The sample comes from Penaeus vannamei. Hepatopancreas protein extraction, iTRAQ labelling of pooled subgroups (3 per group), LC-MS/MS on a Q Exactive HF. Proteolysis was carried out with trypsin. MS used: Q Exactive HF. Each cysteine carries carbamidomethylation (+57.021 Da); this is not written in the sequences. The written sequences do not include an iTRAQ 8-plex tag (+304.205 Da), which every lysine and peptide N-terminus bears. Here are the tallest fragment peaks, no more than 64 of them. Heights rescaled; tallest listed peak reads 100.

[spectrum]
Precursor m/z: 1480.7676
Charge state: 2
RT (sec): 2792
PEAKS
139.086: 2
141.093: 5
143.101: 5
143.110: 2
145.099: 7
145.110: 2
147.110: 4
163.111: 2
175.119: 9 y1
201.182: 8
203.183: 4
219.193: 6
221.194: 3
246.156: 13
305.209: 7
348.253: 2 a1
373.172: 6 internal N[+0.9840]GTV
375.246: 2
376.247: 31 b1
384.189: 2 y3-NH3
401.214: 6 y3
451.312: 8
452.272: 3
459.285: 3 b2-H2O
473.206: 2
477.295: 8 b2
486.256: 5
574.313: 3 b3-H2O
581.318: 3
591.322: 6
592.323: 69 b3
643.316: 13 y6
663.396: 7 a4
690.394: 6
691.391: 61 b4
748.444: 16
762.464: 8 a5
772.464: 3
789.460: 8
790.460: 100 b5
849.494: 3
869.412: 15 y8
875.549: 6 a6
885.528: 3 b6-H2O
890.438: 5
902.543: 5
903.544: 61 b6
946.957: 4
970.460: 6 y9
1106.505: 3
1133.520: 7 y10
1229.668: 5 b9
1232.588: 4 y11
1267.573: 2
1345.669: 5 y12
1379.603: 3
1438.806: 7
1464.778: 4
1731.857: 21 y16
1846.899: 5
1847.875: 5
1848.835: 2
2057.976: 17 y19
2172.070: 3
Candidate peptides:
#1 ATDVVIPNN[+0.9840]GTVELVYTPEGGQPER [confident, 98%]
Modified residues: deamidation on N9; Calculated monoisotopic mass: 2959.5082 Da; Matched intensity: 72%; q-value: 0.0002; Residues the ladder does not order: P7-N9, G10-E13, P18-E19, G20-Q22, P23-E24